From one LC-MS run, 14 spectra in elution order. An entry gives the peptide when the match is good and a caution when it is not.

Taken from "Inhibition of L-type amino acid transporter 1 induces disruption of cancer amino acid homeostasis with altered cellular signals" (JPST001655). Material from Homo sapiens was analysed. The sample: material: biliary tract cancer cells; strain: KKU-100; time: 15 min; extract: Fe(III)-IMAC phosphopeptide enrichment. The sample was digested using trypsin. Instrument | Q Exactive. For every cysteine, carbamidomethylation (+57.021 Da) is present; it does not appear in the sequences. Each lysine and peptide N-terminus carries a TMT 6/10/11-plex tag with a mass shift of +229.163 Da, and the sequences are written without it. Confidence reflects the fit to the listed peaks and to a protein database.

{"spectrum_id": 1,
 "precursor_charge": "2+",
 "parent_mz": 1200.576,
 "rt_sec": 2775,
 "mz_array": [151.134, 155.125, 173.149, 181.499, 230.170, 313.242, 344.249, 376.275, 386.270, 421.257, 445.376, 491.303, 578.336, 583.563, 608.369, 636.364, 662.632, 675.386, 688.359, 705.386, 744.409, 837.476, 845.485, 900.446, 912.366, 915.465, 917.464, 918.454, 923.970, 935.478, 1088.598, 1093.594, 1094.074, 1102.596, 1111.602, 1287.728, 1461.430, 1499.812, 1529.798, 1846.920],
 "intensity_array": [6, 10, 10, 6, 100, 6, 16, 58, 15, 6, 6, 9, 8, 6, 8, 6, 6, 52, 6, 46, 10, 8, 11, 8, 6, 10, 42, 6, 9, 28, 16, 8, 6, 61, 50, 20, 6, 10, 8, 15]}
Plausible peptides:
1) RSYS[Phospho]PDGKES[Phospho]PSDK (prob. 0.98)
Formula: C88[13C]12H163N22[15N]3O38P2
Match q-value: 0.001
From protein: Matrin-3 (MATR3, P43243)
Position in protein: 595-608
Species: Homo sapiens
Order taken from the database: S2-Y3, S4-S10
Annotated peaks: 376.275 (y1 +K); 491.303 (y2 +D); 578.336 (y3 +S); 675.386 (y4 +P); 386.270 (b1 +R); 636.364 (b3 +SY); 744.409 (y5-98); 1287.728 (y8-98); 1499.812 (y10-98); 705.386 (b4-98); 917.464 (b6-98); 608.369 (a3); 230.170 (tag ion)

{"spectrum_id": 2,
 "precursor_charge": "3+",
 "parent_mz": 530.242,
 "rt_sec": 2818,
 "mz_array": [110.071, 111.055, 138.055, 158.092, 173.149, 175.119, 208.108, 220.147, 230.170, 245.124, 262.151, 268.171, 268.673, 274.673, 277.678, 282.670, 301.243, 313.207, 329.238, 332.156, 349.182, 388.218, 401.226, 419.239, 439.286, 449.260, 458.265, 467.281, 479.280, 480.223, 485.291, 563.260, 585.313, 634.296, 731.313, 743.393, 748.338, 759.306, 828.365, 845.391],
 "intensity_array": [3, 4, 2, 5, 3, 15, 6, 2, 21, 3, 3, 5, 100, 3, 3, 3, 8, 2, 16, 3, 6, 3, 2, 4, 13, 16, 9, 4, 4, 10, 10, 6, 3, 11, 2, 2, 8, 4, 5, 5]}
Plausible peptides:
1) VSS[Phospho]PPNAM[Oxidation]MSSR (prob. 0.85)
2) VS[Phospho]SPPNAM[Oxidation]MSSR (prob. 0.15)
Formula: C58[13C]4H107N17[15N]O24PS2
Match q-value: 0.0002
From protein: Nuclear receptor coactivator 3 (NCOA3, Q9Y6Q9)
Position in protein: 1328-1339
Species: Homo sapiens
Order taken from the database: S2-M8
Annotated peaks (first sequence): 175.119 (y1 +R); 262.151 (y2 +S); 349.182 (y3 +S); 480.223 (y4 +M); 329.238 (b1 +V); 158.092 (y1-17); 245.124 (y2-17); 332.156 (y3-17); 563.260 (y5-64); 634.296 (y6-64); 748.338 (y7-64); 845.391 (y8-64); 485.291 (b3-98); 301.243 (a1); 230.170 (tag ion)

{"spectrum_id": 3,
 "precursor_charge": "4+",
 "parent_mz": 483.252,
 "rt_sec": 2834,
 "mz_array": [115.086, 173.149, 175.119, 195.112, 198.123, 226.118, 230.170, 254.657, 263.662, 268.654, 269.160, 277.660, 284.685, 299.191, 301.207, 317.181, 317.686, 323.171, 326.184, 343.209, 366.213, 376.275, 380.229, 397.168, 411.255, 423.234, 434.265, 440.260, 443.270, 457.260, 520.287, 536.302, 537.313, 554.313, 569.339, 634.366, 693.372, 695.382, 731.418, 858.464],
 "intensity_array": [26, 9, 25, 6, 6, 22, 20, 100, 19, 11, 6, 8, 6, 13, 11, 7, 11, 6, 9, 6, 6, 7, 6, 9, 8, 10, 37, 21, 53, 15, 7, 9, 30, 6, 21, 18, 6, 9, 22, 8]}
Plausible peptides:
1) ASS[Phospho]PPPQPQPPPPPAR (prob. 0.70)
2) AS[Phospho]SPPPQPQPPPPPAR (prob. 0.30)
From protein: Pleckstrin homology domain-containing family G member 2 (PLEKHG2, Q9H7P9)
Position in protein: 1316-1331
Species: Homo sapiens
Annotated peaks (first sequence): 175.119 (y1 +R); 343.209 (y3 +PA); 440.260 (y4 +P); 537.313 (y5 +P); 269.160 (y5^2); 634.366 (y6 +P); 317.686 (y6^2); 731.418 (y7 +P); 366.213 (y7^2); 301.207 (b1 +A); 326.184 (y3-17); 423.234 (y4-17); 520.287 (y5-17); 457.260 (b3-98); 554.313 (b4-98); 323.171 (internal-PPQ); 230.170 (tag ion)

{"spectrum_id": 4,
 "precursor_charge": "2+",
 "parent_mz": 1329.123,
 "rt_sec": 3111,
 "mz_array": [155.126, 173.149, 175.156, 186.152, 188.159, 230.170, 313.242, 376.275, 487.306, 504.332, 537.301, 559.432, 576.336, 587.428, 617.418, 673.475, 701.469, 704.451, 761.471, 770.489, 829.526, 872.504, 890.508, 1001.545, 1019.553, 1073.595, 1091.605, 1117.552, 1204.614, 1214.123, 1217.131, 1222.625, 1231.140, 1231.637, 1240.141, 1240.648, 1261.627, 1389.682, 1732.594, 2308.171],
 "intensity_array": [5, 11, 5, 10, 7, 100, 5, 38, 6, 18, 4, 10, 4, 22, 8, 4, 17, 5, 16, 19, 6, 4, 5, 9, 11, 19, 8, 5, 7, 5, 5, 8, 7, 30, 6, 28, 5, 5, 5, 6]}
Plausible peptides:
1) KNS[Phospho]STDQGS[Phospho]DEEGSLQK (prob. 0.50)
2) KNSST[Phospho]DQGS[Phospho]DEEGSLQK (prob. 0.25)
3) KNSS[Phospho]TDQGS[Phospho]DEEGSLQK (prob. 0.20)
From protein: General transcription factor 3C polypeptide 1 (GTF3C1, Q12789)
Position in protein: 1060-1076
Species: Homo sapiens
Annotated peaks (first sequence): 376.275 (y1 +K); 504.332 (y2 +Q); 617.418 (y3 +L); 704.451 (y4 +S); 761.471 (y5 +G); 890.508 (y6 +E); 1019.553 (y7 +E); 587.428 (b1 +K); 701.469 (b2 +N); 487.306 (y2-17); 872.504 (y6-18); 1001.545 (y7-18); 1117.552 (y8-17); 770.489 (b3-98); 1073.595 (b6-98); 559.432 (a1); 673.475 (a2); 230.170 (tag ion)

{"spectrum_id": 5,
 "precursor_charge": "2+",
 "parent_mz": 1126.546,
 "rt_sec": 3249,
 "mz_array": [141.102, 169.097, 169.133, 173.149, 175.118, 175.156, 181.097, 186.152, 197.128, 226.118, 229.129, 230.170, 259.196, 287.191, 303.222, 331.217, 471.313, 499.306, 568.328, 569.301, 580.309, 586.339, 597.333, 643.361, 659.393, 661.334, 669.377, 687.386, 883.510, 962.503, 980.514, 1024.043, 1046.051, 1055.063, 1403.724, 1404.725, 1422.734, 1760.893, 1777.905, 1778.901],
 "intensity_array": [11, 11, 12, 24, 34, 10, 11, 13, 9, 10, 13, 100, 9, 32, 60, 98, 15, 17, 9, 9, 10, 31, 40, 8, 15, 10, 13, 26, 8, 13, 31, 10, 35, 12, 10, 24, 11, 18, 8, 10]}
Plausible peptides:
1) TPASTPVSGTPQAS[Phospho]PM[Oxidation]IER (prob. 0.35)
2) TPASTPVSGT[Phospho]PQASPM[Oxidation]IER (prob. 0.30)
3) TPASTPVS[Phospho]GTPQASPM[Oxidation]IER (prob. 0.20)
From protein: BAR/IMD domain-containing adapter protein 2-like 1 (BAIAP2L1, Q9UHR4)
Position in protein: 248-266
Species: Homo sapiens
Annotated peaks (first sequence): 175.118 (y1 +R); 661.334 (y5); 331.217 (b1 +T); 499.306 (b3 +PA); 586.339 (b4 +S); 687.386 (b5 +T); 883.510 (b7 +PV); 597.333 (y5-64); 568.328 (b4-18); 669.377 (b5-18); 303.222 (a1); 471.313 (a3); 659.393 (a5); 230.170 (tag ion)

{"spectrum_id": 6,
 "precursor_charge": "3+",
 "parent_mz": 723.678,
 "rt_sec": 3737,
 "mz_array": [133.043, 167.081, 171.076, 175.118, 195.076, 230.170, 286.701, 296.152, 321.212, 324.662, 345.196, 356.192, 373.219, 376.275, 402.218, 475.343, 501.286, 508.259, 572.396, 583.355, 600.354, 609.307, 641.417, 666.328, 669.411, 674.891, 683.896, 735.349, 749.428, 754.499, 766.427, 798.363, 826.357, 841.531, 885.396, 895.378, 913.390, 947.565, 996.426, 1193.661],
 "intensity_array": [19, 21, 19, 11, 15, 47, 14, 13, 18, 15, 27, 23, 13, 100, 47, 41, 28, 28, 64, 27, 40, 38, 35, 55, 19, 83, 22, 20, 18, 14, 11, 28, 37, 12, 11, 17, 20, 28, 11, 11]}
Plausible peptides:
1) DYTGCSTSESLS[Phospho]PVK (prob. 0.99)
Formula: C83[13C]8H148N19[15N]2O35PS
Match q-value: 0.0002
From protein: Myelin protein zero-like protein 1 (MPZL1, O95297)
Position in protein: 199-213
Species: Homo sapiens
Order taken from the database: T7-S12
Annotated peaks: 376.275 (y1 +K); 475.343 (y2 +V); 572.396 (y3 +P); 286.701 (y3^2); 345.196 (b1 +D); 508.259 (b2 +Y); 609.307 (b3 +T); 666.328 (b4 +G); 826.357 (b5 +C); 913.390 (b6 +S); 641.417 (y4-98); 321.212 (y4-98^2); 754.499 (y5-98); 841.531 (y6-98); 895.378 (b6-18); 996.426 (b7-18); 798.363 (a5); 885.396 (a6); 133.043 (Imm-C(cam)); 230.170 (tag ion)

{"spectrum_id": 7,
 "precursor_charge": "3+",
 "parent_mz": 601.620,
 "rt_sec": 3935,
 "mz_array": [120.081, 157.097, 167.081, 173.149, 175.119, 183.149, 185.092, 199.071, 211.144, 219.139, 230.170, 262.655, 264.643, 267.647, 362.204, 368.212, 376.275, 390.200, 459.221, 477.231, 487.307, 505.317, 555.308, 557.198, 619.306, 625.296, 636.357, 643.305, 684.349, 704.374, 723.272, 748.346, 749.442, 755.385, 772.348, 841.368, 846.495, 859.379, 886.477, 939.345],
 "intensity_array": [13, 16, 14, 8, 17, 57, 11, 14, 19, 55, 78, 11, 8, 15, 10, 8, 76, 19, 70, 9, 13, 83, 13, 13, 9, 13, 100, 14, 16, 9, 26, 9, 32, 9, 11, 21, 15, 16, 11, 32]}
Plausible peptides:
1) CS[Phospho]PSESPLMEK (prob. 0.98)
Formula: C67[13C]8H126N15[15N]2O27PS2
From protein: Sodium-dependent phosphate transporter 1 (SLC20A1, Q8WUM9)
Position in protein: 264-274
Species: Homo sapiens
Order taken from the database: P3-S6
Annotated peaks: 376.275 (y1 +K); 505.317 (y2 +E); 636.357 (y3 +M); 749.442 (y4 +L); 846.495 (y5 +P); 390.200 (b1 +C); 557.198 (b2 +S[Phospho]); 487.307 (y2-18); 459.221 (b2-98); 643.305 (b4-98); 723.272 (b4-18); 772.348 (b5-98); 859.379 (b6-98); 939.345 (b6-18); 362.204 (a1); 157.097 (internal-PS-28); 167.081 (internal-PS-18); 183.149 (internal-PL-28); 185.092 (internal-PS); 211.144 (internal-PL); 230.170 (tag ion)

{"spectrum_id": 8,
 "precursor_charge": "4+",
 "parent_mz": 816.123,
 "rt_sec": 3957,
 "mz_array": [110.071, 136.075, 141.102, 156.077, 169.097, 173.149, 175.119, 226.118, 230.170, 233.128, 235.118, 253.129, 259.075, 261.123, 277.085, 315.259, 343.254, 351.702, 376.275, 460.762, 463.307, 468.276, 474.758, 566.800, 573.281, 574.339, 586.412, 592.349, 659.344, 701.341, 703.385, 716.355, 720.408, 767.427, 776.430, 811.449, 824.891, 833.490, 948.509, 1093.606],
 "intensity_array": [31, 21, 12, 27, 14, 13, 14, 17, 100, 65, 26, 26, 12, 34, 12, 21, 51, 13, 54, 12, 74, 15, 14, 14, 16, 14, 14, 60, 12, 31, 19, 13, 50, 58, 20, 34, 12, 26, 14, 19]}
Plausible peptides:
1) LPQQDHT[Phospho]TTTDSEM[Oxidation]EEPYLQESK (prob. 0.40)
2) LPQQDHTT[Phospho]TTDSEM[Oxidation]EEPYLQESK (prob. 0.30)
3) LPQQDHTTTTDS[Phospho]EM[Oxidation]EEPYLQESK (prob. 0.05)
4) LPQQDHTTT[Phospho]TDSEM[Oxidation]EEPYLQESK (prob. 0.05)
5) something unlisted (prob. 0.20)
From protein: Polyhomeotic-like protein 2 (PHC2, Q8IXK0)
Position in protein: 610-632
Species: Homo sapiens
Annotated peaks (first sequence): 376.275 (y1 +K); 463.307 (y2 +S); 592.349 (y3 +E); 720.408 (y4 +Q); 833.490 (y5 +L); 1093.606 (y7 +PY); 343.254 (b1 +L); 811.449 (b5); 948.509 (b6 +H); 474.758 (b6^2); 574.339 (y3-18); 703.385 (y4-17); 351.702 (y4-18^2); 566.800 (b8-98^2); 315.259 (a1); 226.118 (internal-PQ); 233.128 (internal-PY-28); 259.075 (internal-EM[Oxidation]-18); 261.123 (internal-PY); 277.085 (internal-EM[Oxidation]); 110.071 (Imm-H); 136.075 (Imm-Y); 230.170 (tag ion)

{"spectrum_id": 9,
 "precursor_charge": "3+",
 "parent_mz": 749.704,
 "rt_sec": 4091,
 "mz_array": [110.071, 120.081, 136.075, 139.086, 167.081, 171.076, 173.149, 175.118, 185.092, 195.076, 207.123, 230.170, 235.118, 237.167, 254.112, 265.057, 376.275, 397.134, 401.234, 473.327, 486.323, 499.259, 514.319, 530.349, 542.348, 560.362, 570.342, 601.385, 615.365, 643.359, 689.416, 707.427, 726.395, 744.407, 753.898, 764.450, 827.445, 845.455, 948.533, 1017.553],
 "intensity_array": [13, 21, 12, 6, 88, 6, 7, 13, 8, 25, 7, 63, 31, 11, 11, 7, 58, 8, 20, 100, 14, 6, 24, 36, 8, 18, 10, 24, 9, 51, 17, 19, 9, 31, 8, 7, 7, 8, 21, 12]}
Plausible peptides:
1) GNIETTS[Phospho]EDGQVFSPK (prob. 0.90)
Formula: C88[13C]8H154N21[15N]2O36P
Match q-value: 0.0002
From protein: Zinc finger CCCH domain-containing protein 13 (ZC3H13, Q5T200)
Position in protein: 980-995
Species: Homo sapiens
Order taken from the database: G1-N2, S7-V12
Annotated peaks: 376.275 (y1 +K); 473.327 (y2 +P); 237.167 (y2^2); 560.362 (y3 +S); 707.427 (y4 +F); 401.234 (b2 +GN); 514.319 (b3 +I); 643.359 (b4 +E); 744.407 (b5 +T); 845.455 (b6 +T); 542.348 (y3-18); 689.416 (y4-18); 726.395 (b5-18); 827.445 (b6-18); 486.323 (a3); 615.365 (a4); 167.081 (internal-SP-18); 185.092 (internal-SP); 120.081 (Imm-F); 230.170 (tag ion)

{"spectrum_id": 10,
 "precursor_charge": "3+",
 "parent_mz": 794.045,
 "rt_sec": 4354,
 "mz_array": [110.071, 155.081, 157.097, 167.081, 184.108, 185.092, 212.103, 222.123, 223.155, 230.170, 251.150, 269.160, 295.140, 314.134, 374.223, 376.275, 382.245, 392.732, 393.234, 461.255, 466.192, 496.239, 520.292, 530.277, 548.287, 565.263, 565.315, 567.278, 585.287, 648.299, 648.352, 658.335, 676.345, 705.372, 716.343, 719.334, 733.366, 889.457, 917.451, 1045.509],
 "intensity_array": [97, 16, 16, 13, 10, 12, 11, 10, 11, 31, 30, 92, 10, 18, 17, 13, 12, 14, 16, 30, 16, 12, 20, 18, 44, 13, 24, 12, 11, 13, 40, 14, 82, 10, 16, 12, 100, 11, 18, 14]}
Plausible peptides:
1) GSSSQGPSQTST[Phospho]PTDVTAIHL (prob. 0.60)
2) GSSSQGPSQTS[Phospho]TPTDVTAIHL (prob. 0.15)
3) GSSSQGPSQT[Phospho]STPTDVTAIHL (prob. 0.05)
4) GSSSQGPSQTSTPT[Phospho]DVTAIHL (prob. 0.05)
From protein: G1/S-specific cyclin-D3 (CCND3, P30281)
Position in protein: 272-292
Species: Homo sapiens
Annotated peaks (first sequence): 269.160 (y2 +HL); 382.245 (y3 +I); 374.223 (b2 +GS); 461.255 (b3 +S); 548.287 (b4 +S); 676.345 (b5 +Q); 733.366 (b6 +G); 917.451 (b8 +PS); 1045.509 (b9 +Q); 251.150 (y2-18); 565.263 (y10-18^2); 530.277 (b4-18); 658.335 (b5-18); 716.343 (b6-17); 520.292 (a4); 648.352 (a5); 705.372 (a6); 889.457 (a8); 155.081 (internal-GP); 157.097 (internal-PS-28); 167.081 (internal-PS-18); 185.092 (internal-PS); 314.134 (internal-PTD); 585.287 (internal-PTDVTA); 110.071 (Imm-H); 230.170 (tag ion)

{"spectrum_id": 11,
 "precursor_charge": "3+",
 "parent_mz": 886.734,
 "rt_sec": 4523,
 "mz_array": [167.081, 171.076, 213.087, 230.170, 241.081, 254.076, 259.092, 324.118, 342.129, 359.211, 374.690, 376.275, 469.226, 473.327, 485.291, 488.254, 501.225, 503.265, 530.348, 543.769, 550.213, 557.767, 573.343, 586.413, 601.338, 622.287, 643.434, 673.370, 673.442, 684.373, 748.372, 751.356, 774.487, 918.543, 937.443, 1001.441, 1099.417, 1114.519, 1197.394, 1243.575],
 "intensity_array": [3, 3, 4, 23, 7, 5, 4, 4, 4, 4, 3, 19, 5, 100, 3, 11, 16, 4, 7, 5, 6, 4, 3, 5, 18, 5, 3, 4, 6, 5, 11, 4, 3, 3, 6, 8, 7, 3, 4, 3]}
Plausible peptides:
1) EELM[Oxidation]S[Phospho]S[Phospho]DLEETAGSTSIPK (prob. 0.99)
Formula: C99[13C]8H180N22[15N]2O47P2S
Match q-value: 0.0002
From protein: Nucleolar protein 56 (NOP56, O00567)
Position in protein: 515-533
Species: Homo sapiens
Order taken from the database: S5-D7, L8-A12, G13-S14
Annotated peaks: 376.275 (y1 +K); 473.327 (y2 +P); 586.413 (y3 +I); 673.442 (y4 +S); 774.487 (y5 +T); 918.543 (y7 +GS); 359.211 (b1 +E); 488.254 (b2 +E); 601.338 (b3 +L); 748.372 (b4 +M[Oxidation]); 1197.394 (b7 +S[Phospho]S[Phospho]D); 684.373 (b4-64); 1099.417 (b7-98); 573.343 (a3); 241.081 (internal-EE-18); 259.092 (internal-EE); 230.170 (tag ion)

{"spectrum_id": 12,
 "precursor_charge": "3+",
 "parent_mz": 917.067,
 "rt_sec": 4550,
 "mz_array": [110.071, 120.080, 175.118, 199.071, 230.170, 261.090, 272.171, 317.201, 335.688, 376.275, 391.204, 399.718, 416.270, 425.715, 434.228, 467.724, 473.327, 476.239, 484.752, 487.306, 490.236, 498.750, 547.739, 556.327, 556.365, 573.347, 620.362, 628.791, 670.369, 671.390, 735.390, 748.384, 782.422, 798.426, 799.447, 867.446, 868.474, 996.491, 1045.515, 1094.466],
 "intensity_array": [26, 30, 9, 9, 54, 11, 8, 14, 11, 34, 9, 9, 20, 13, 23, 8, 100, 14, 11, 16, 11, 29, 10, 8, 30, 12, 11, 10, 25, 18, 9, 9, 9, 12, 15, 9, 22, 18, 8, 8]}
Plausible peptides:
1) SVAS[Phospho]NQS[Phospho]EMEFSSLQDM[Oxidation]PK (prob. 0.90)
Formula: C103[13C]8H181N25[15N]2O45P2S2
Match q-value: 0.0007
From protein: Cell cycle and apoptosis regulator protein 2 (CCAR2, Q8N163)
Position in protein: 675-693
Species: Homo sapiens
Order taken from the database: S4-Q15
Annotated peaks: 376.275 (y1 +K); 473.327 (y2 +P); 620.362 (y3 +M[Oxidation]); 735.390 (y4 +D); 317.201 (b1 +S); 416.270 (b2 +V); 487.306 (b3 +A); 556.365 (y3-64); 671.390 (y4-64); 799.447 (y5-64); 556.327 (b4-98); 670.369 (b5-98); 798.426 (b6-98); 1094.466 (b8-98); 261.090 (internal-EM); 120.080 (Imm-F); 230.170 (tag ion)

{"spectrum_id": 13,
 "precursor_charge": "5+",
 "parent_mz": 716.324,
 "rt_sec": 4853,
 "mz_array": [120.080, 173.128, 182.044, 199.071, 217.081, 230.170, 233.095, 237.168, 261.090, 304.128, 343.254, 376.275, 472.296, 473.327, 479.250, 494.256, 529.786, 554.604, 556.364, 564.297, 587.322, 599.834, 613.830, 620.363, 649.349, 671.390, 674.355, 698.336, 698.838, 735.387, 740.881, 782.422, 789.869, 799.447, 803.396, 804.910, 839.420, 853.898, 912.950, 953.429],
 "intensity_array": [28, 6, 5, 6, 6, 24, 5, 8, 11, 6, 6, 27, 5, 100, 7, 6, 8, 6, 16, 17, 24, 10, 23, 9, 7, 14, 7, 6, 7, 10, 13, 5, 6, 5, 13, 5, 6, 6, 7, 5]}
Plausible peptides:
1) LEDSEVRS[Phospho]VAS[Phospho]NQSEMEFSSLQDM[Oxidation]PK (prob. 0.90)
Formula: C137[13C]8H237N35[15N]2O59P2S2
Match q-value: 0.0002
From protein: Cell cycle and apoptosis regulator protein 2 (CCAR2, Q8N163)
Position in protein: 668-693
Species: Homo sapiens
Order taken from the database: V6-R7, S8-A10, S11-Q22
Annotated peaks: 376.275 (y1 +K); 473.327 (y2 +P); 237.168 (y2^2); 620.363 (y3 +M[Oxidation]); 735.387 (y4 +D); 343.254 (b1 +L); 472.296 (b2 +E); 587.322 (b3 +D); 674.355 (b4 +S); 803.396 (b5 +E); 529.786 (b7^2 +VR); 698.336 (b10^2 +S[Phospho]VA); 556.364 (y3-64); 671.390 (y4-64); 799.447 (y5-64); 564.297 (b8-98^2); 613.830 (b9-98^2); 789.869 (b12-98^2); 853.898 (b13-98^2); 199.071 (internal-SE-18); 217.081 (internal-SE); 233.095 (internal-EM-28); 261.090 (internal-EM); 120.080 (Imm-F); 230.170 (tag ion); 698.838 (b10^2 M+1)

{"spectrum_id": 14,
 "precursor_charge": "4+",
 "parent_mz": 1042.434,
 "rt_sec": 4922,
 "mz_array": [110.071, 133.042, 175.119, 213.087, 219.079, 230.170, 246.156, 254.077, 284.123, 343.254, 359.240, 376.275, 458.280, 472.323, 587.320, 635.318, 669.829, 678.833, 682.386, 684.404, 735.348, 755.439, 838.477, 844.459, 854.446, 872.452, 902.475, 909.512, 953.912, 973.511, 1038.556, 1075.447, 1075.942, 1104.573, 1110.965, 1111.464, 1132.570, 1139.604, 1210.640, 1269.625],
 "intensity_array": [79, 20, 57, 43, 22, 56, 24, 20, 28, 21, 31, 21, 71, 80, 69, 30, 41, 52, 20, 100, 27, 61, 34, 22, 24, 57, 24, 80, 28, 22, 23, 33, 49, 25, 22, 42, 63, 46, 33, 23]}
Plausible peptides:
1) IDEPSTPYHSMMGDDEDACSDTEAT[Phospho]EAM[Oxidation]APDILAR (prob. 0.35)
2) IDEPSTPYHSMMGDDEDACSDT[Phospho]EATEAM[Oxidation]APDILAR (prob. 0.30)
3) IDEPSTPYHSMMGDDEDACS[Phospho]DTEATEAM[Oxidation]APDILAR (prob. 0.25)
From protein: Protein phosphatase inhibitor 2 (PPP1R2, P41236)
Position in protein: 68-102
Species: Homo sapiens
Annotated peaks (first sequence): 175.119 (y1 +R); 246.156 (y2 +A); 359.240 (y3 +L); 472.323 (y4 +I); 684.404 (y6 +PD); 755.439 (y7 +A); 902.475 (y8 +M[Oxidation]); 973.511 (y9 +A); 343.254 (b1 +I); 458.280 (b2 +D); 587.320 (b3 +E); 872.452 (b6 +PST); 1132.570 (b8 +PY); 1269.625 (b9 +H); 635.318 (b9^2); 678.833 (b10^2 +S); 1075.447 (b17^2); 1110.965 (b18^2 +A); 838.477 (y8-64); 909.512 (y9-64); 1038.556 (y10-64); 854.446 (b6-18); 669.829 (b10-18^2); 735.348 (b11-18^2); 844.459 (a6); 1104.573 (a8); 213.087 (internal-PD); 219.079 (internal-SM); 284.123 (internal-APD); 110.071 (Imm-H); 133.042 (Imm-C(cam)); 230.170 (tag ion); 1075.942 (b17^2 M+1); 1111.464 (b18^2 M+1)